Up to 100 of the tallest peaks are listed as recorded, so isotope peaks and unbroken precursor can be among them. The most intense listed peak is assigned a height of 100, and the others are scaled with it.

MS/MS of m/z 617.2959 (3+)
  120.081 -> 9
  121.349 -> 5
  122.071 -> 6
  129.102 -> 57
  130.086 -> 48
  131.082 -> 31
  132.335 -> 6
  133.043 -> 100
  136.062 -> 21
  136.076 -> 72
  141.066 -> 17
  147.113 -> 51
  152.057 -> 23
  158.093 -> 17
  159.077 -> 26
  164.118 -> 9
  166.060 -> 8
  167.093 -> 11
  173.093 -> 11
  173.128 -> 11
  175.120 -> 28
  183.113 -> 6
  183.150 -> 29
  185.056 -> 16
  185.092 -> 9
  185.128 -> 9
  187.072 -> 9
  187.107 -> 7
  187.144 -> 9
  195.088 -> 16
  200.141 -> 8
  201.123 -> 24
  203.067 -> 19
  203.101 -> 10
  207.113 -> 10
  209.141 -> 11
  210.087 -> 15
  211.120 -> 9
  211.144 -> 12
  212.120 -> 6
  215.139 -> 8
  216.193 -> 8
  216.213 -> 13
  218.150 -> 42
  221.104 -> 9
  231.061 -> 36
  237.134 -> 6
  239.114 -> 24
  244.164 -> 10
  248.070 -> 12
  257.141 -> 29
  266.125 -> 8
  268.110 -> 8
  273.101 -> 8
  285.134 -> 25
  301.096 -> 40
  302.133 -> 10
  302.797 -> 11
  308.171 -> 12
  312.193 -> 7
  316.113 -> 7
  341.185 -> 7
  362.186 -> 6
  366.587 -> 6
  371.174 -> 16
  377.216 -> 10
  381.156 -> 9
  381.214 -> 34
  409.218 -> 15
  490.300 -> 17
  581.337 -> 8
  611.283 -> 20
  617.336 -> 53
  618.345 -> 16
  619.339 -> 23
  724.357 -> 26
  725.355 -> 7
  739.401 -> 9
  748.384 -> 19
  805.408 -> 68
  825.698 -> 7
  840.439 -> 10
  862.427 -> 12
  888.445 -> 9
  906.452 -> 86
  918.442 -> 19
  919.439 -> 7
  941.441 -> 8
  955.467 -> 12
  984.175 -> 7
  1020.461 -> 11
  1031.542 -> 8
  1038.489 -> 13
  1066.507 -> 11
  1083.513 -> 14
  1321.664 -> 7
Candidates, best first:
1) ASC[Carbamidomethyl]PITHQDTSASLYAK - very high, 99%
PTMs: carbamidomethylation on C3 | Chemical formula: C78H124N22O28S | Calculated monoisotopic mass: 1848.8676 Da | Explained intensity: 38% | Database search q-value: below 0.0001 | Measured neutral mass: 1848.866 Da | Residues the ladder does not order: A1-S2, C3-I5, T6-H7, S11-A12, S13-L14
Annotated peaks:
| m/z | ion |
|---|---|
| 129.102 | y1-H2O |
| 130.086 | y1-NH3 |
| 131.082 | a2 |
| 133.043 | imm(C(cam)) |
| 136.076 | imm(Y) |
| 141.066 | b2-H2O |
| 147.113 | y1 |
| 159.077 | b2 |
| 200.141 | y2-H2O |
| 201.123 | y2-NH3 |
| 218.150 | y2 |
| 301.096 | b3-H2O |
| 312.193 | PIT internal |
| 371.174 | C[Carbamidomethyl]PI internal |
| 381.214 | y3 |
| 581.337 | y5 |
| 611.283 | precursor-H2O+++ |
| 739.401 | y7 |
| 840.439 | y8 |
| 955.467 | y9 |
| 1066.507 | y10-NH3 |
| 1083.513 | y10 |
| 1321.664 | y12 |
Looks chimeric with: DDVTGEELTTR (2+), giving y1 175.120, b2 231.061, y3 377.216, y4 490.300, y5 619.339, y6 748.384, y7 805.408, y8 906.452

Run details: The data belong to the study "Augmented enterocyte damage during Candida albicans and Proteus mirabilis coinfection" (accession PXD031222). Species listed for the study: Candida albicans and Proteus mirabilis HI4320. Pellets were bead-beaten in SDS lysis buffer; supernatants were concentrated on C4 SPE. Proteins were reduced, alkylated, acetone-precipitated and digested with trypsin/LysC. Nano-LC on a 50 cm C18 column, positive ESI, Q Exactive HF data-dependent Top15 HCD, label-free. Protease used: trypsin. Analysis was carried out on Q Exactive HF.